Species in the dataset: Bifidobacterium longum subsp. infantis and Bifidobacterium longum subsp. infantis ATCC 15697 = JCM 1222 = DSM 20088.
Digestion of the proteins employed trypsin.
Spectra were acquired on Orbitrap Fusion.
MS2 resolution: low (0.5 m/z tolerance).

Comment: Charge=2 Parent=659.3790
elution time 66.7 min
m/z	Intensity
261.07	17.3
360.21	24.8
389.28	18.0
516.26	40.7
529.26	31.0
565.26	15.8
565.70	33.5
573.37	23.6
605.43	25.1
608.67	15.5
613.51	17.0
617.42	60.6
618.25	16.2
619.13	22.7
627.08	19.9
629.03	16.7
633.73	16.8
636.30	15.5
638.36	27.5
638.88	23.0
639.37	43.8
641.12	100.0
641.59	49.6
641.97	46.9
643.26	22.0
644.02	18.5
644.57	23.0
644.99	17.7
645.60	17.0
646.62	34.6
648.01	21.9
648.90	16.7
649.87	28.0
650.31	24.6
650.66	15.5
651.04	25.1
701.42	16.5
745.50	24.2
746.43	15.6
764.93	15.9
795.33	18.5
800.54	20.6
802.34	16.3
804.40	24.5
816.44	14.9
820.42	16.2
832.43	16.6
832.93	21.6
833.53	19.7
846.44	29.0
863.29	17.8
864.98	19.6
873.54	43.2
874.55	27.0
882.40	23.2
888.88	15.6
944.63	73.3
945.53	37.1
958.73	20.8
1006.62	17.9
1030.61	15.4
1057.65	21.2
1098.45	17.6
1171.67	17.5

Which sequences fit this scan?
FLIAQQTGVNVK - firm, 99%

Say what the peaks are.
261.07 b2; 360.21 y3; 516.26 y5; 529.26 y10^2; 573.37 b5; 617.42 y6; 618.25 y6+i; 650.31 parent-H2O^2; 701.42 b6; 745.50 y7; 873.54 y8; 874.55 y8+i; 944.63 y9; 945.53 y9+i; 958.73 b9; 1057.65 y10; 1171.67 b11

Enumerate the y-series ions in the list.
y3, y5, y6, y7, y8, y9 and y10.

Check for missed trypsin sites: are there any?
No missed cleavages.

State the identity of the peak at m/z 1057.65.
The ion observed at m/z 1057.65 is y10. It represents the last 10 residues (IAQQTGVNVK), charge 1+.

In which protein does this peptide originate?
L-lactate dehydrogenase 2 (ldh2, P0CW93, Bifidobacterium longum), residues 160 to 171.